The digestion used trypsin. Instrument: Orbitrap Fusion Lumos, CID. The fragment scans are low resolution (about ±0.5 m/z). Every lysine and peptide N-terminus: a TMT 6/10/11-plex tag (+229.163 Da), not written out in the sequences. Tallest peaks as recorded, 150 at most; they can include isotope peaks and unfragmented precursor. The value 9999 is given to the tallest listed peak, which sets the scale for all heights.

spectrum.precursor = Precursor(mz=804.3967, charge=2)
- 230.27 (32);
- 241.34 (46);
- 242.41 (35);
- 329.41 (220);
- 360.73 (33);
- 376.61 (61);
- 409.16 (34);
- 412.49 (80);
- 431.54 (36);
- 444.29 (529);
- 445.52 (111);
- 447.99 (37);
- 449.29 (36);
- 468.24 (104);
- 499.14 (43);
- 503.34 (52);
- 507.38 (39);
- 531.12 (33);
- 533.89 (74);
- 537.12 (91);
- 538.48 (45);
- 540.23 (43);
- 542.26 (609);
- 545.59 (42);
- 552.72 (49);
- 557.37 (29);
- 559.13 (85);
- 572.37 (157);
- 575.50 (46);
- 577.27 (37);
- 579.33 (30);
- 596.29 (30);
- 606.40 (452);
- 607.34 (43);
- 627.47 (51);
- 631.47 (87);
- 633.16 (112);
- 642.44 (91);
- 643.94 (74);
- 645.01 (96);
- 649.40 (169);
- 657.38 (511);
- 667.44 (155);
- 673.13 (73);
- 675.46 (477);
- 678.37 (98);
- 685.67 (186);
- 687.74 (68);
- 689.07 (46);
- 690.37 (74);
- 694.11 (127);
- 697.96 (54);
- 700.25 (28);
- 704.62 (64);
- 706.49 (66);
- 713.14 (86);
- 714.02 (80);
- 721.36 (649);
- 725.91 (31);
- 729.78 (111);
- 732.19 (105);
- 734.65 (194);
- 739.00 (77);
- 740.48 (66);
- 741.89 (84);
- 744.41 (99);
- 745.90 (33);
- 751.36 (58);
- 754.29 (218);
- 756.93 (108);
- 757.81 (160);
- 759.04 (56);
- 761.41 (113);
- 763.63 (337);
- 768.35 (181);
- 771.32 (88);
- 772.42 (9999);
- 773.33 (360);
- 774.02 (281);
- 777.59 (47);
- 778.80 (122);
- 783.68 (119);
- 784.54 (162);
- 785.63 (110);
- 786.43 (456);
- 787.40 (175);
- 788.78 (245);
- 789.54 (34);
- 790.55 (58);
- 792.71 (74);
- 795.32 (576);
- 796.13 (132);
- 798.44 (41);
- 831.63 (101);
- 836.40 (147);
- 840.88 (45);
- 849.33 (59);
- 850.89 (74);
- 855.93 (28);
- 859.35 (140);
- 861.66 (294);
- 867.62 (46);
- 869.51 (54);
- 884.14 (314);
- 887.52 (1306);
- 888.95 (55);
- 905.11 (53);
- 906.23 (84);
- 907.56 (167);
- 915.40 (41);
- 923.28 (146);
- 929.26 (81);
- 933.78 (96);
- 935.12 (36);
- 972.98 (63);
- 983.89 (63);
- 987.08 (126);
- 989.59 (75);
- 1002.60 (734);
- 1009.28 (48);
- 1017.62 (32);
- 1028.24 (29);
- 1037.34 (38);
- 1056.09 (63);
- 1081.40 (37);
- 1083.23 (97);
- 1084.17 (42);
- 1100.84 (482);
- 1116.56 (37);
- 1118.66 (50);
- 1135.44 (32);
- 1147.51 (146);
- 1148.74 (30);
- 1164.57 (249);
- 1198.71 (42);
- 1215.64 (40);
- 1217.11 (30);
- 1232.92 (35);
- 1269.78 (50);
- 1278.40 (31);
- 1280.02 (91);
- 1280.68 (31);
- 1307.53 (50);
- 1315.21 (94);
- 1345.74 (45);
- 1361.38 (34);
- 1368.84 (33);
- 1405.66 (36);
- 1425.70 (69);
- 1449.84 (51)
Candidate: VDQLSN[Deamidated]DVNAM[Oxidation]R (99%)
Formula: C62[13C]4H111N18[15N]O25S
Theoretical neutral mass: 1606.7824 Da
Precursor error: -2.2 ppm
Matched intensity: 55%
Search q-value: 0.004
Measured neutral mass: 1606.779 Da
Residues whose order the peaks leave open: Q3-S5, V8-R12
Fragment assignments: 606.40 is y5 | 721.36 is y6 +D | 1164.57 is y10 | 329.41 is b1 +V | 444.29 is b2 +D | 772.42 is b5 +QLS | 887.52 is b6 +N[Deamidated] | 1002.60 is b7 +D | 754.29 is b5-18 | 657.38 is a4 | 795.32 is p-18^2 | 607.34 is y5 M+1 | 773.33 is b5 M+1